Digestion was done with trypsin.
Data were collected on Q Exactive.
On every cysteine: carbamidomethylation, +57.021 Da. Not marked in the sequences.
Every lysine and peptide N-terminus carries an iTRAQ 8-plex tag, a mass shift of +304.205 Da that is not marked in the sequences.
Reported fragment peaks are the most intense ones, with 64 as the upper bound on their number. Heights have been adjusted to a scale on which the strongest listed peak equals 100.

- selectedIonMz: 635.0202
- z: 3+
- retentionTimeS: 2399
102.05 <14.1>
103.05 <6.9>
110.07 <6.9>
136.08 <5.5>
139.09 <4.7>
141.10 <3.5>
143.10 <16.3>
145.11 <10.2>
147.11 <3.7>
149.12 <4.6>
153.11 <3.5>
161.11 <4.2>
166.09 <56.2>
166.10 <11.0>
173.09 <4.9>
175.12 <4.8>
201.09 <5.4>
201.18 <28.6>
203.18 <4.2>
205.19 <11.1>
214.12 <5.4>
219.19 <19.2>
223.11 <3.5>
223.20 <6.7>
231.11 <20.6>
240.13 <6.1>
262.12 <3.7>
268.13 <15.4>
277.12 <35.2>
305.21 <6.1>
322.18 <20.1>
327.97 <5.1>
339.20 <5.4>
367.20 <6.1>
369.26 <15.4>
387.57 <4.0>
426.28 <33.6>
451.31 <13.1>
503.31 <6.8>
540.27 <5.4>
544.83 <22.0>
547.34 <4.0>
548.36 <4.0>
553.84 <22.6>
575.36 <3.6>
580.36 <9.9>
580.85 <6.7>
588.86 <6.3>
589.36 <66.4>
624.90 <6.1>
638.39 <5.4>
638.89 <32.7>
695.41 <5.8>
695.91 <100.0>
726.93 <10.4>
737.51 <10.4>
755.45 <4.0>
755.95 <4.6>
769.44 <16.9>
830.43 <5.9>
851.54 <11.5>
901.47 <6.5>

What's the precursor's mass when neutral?
Subtract 1.00728 from the m/z and multiply the result by 3: 1902.039 Da.

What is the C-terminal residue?
Phenylalanine, symbol F.

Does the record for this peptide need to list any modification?
None to report.

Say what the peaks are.
166.09 [y(1)], 737.51 [b(1)], 369.26 [b(1)(2+)], 851.54 [b(2)], 426.28 [b(2)(2+)], 503.31 [b(4)(2+)], 553.84 [b(5)(2+)], 589.36 [b(6)(2+)], 638.89 [b(7)(2+)], 695.91 [b(8)(2+)], 769.44 [b(9)(2+)], 277.12 [y(2)-H2O], 544.83 [b(5)-H2O(2+)], 580.36 [b(6)-H2O(2+)], 580.85 [b(6)-NH3(2+)], 173.09 [TA internal], 201.09 [AE internal], 214.12 [VN internal], 262.12 [NF internal], 540.27 [PGTAVN internal], 102.05 [Imm-E], 305.21 [tag ion]

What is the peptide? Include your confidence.
* KNPGTAVNFAEF (confidence 0.99)

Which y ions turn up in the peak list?
y1.